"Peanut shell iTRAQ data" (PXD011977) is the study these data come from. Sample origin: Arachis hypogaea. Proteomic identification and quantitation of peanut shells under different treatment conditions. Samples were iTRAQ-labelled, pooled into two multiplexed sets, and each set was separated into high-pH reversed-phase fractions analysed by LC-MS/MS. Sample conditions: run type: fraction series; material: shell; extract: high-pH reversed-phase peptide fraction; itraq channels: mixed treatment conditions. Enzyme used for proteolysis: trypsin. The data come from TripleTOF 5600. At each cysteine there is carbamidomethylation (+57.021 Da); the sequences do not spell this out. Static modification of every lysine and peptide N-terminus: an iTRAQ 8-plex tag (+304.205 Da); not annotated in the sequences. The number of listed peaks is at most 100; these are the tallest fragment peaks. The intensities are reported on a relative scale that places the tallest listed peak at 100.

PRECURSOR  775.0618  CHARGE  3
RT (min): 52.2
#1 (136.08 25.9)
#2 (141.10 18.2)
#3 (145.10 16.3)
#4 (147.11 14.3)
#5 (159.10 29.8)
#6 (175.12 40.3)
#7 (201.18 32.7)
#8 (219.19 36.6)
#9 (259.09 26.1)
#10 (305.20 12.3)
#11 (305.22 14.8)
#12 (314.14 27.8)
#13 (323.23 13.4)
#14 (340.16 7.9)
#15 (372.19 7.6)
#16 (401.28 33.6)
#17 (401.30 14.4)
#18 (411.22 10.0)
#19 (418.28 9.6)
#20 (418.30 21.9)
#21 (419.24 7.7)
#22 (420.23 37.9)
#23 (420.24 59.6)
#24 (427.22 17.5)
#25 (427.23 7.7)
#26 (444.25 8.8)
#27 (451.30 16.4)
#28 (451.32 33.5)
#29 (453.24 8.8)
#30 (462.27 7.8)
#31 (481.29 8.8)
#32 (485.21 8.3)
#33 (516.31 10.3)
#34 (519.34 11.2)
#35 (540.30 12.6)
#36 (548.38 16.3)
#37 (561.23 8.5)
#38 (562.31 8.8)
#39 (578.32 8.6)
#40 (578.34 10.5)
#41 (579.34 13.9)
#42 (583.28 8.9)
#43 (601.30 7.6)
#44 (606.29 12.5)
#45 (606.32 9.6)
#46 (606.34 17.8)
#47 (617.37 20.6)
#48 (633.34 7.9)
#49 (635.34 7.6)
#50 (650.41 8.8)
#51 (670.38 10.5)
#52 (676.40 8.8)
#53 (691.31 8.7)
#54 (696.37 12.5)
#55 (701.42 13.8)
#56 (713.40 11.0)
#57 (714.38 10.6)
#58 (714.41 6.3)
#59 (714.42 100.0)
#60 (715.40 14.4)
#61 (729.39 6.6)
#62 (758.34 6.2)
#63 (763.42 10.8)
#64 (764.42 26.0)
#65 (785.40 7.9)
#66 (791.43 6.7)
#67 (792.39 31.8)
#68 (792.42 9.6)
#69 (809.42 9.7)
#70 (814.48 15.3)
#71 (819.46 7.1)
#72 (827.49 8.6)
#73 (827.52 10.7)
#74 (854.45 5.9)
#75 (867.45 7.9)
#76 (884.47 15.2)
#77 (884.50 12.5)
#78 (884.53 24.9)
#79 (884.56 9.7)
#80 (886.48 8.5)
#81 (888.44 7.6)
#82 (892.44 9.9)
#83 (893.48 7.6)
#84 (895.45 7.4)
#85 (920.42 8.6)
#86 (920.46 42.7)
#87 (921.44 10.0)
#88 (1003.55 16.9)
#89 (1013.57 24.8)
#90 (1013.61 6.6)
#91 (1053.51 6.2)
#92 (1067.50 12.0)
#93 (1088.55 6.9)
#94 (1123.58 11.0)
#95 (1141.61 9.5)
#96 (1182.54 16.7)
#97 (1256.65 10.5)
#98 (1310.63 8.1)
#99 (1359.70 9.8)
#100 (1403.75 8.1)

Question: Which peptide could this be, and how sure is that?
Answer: DWWQFDQEGLPTDLIR - firm, 99%

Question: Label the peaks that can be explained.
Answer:
y1	175.12
y3	401.28
y4	516.31
y5	617.37
y6	714.41
y7	827.49
y8	884.53
y9	1013.57
y10	1141.61
y11	1256.65
b1	420.24
b2	606.32
b3	792.39
b4	920.46
b6	1182.54
b7	1310.63
y10-H2O++	562.31
a2	578.32
int. LPTD	427.22
int. PTDLI	540.30